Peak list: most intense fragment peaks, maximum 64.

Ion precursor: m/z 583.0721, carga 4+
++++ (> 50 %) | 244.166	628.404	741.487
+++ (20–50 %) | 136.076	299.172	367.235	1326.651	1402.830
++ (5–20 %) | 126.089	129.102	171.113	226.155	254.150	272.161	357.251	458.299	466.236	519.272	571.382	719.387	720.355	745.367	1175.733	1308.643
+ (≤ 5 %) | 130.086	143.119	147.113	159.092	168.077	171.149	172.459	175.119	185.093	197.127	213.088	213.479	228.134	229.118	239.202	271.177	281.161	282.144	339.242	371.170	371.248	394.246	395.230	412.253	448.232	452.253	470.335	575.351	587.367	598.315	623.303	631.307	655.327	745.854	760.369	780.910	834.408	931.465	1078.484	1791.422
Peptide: QGLLGENEEKLDYVLGLTLPK
Probability: 99%
Could also be: nothing close
Molecular formula: C105H173N25O34; Monoisotopic mass: 2328.2577 Da; Measured neutral mass: 2328.259 Da
What each peak is: {"129.102": "y1-H2O", "130.086": "y1-NH3", "136.076": "immonium Y", "143.119": "int. GL-CO", "147.113": "y1", "168.077": "b2-H2O", "171.113": "int. GL", "226.155": "y2-H2O", "229.118": "int. LD", "244.166": "y2", "254.150": "int. GLT-H2O", "271.177": "a3", "272.161": "int. GLT", "281.161": "b3-H2O", "282.144": "b3-NH3", "299.172": "b3", "339.242": "y3-H2O", "357.251": "y3", "371.248": "y7++", "394.246": "b4-H2O", "395.230": "b4-NH3", "412.253": "b4", "452.253": "b5-NH3", "458.299": "y4", "571.382": "y5", "598.315": "b6", "628.404": "y6", "741.487": "y7", "745.367": "b13++", "1308.643": "b12-H2O", "1326.651": "b12"}

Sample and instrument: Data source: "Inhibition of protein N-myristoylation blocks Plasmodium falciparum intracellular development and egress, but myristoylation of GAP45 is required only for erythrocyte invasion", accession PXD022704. The sample was sourced from Plasmodium falciparum 3D7. The sample: strain: 3D7; material: schizont-stage parasites (saponin-lysed infected erythrocytes); treatment: vehicle (DMSO); time: 11 hours labelling, 34 to 45 hours post-invasion; medium: RPMI 1640 with Albumax II; extract: YnMyr-labelled proteins, neutravidin enriched. Peptides were generated by digestion with trypsin. Tandem mass spectra were obtained on Q Exactive.